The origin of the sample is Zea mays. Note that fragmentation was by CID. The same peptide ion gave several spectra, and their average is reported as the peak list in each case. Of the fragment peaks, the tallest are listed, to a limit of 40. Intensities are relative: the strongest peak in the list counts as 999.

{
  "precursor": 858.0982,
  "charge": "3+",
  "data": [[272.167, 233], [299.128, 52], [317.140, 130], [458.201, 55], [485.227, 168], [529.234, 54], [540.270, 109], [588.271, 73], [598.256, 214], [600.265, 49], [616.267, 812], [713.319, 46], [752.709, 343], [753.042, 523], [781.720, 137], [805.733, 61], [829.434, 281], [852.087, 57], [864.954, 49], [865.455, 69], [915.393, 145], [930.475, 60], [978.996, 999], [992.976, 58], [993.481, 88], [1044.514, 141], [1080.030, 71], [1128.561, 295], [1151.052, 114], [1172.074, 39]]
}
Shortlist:
  SAASPAMPMAPPATPLRPWGPTDPR - 0.90
Modified residues: none | Calculated mass: 2571.2726 Da | Share of listed intensity explained: 76% | From protein: Acetolactate synthase 1, chloroplastic (ALS1, Q41768) | Residues: 41-65 | Species: Zea mays
Fragment assignments:
978.996,y18(2+)
616.267,b7
1128.561,y21(2+)
829.434,y15(2+)
272.167,y2
598.256,b7-H2O
485.227,b6
915.393,b10
1044.514,y19(2+)
781.720,y22(3+)
317.140,b4
1151.052,b23(2+)
588.271,a7
1080.030,y20(2+)
865.455,y16(2+)+i
930.475,y17(2+)
852.087,p-H2O(3+)
299.128,b4-H2O
864.954,y16(2+)
713.319,b8
1172.074,y22(2+)